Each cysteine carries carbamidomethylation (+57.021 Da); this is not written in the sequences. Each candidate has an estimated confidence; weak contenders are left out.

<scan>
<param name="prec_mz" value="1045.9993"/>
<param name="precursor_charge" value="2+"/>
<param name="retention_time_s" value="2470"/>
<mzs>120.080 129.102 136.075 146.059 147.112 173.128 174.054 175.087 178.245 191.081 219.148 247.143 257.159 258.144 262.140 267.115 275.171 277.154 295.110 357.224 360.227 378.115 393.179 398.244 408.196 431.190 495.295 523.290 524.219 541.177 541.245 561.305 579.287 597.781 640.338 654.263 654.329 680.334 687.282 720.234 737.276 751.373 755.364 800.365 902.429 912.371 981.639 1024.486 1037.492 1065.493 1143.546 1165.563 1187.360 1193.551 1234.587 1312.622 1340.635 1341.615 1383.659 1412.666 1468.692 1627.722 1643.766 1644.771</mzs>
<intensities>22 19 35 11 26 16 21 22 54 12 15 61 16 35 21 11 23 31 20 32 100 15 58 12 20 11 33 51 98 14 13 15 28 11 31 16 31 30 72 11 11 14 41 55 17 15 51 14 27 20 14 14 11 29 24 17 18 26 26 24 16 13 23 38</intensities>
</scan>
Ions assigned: y1 = 147.112, y2 = 275.171, y5 = 579.287, y6 = 680.334, y7 = 751.373, b3 = 357.224, b6 = 640.338, b7 = 755.364, b8 = 902.429, b9 = 1065.493, b10 = 1193.551, b11 = 1340.635, y1-H2O = 129.102, y2-H2O = 257.159, y2-NH3 = 258.144, a2 = 173.128, a10 = 1165.563, a11 = 1312.622, parent-NH3++ = 1037.492, imm(F) = 120.080, imm(Y) = 136.075
Best hit: TVRPADDFYQFATGGW(+3.99)QK - probable
Chemical formula: C95H135N25O29
Calculated mass: 2089.9858 Da
Precursor mass error: -0.8 ppm
Matched intensity: 30%
Cleavages seen: 11 of 17
Precursor neutral mass: 2089.984 Da

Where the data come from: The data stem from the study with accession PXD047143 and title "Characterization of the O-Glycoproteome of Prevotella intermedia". The sample was prepared from Prevotella intermedia ATCC 25611 = DSM 20706. The sample: strain: ATCC 25611. The protein sample was treated with trypsin for digestion. Spectrometer: Orbitrap Fusion Lumos.